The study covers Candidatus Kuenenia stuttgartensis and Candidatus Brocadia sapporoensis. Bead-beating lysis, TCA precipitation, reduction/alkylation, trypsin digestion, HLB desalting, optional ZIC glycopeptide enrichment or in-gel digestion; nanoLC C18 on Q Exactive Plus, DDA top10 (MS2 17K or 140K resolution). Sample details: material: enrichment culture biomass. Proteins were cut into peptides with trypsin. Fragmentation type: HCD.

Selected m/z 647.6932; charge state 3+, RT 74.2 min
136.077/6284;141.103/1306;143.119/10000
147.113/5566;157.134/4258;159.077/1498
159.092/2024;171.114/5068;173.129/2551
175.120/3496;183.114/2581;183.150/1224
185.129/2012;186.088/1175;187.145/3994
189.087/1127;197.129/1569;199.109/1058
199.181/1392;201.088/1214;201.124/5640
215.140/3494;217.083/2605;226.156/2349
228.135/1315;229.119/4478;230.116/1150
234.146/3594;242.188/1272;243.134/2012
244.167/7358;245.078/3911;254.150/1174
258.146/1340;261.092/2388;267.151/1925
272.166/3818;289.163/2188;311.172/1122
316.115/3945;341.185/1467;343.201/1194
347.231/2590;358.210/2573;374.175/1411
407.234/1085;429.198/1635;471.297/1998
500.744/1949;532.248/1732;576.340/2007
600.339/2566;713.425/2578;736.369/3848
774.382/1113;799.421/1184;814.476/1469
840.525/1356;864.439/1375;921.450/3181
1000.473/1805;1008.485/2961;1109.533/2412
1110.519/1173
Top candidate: IDEAIKELNTTLEINPK
Match probability: 0.99
PTMs: none; Calculated monoisotopic mass: 1940.0466 Da; Mass error: +5.7 ppm; Precursor neutral mass: 1940.058 Da
Assignments: 147.113 y_1 | 201.124 a_2 | 226.156 y_2-H2O | 229.119 b_2 | 244.167 y_2 | 316.115 internal DEA | 341.185 y_3-NH3 | 358.210 y_3 | 429.198 b_4 | 471.297 y_4 | 600.339 y_5 | 713.425 y_6 | 799.421 b_7 | 814.476 y_7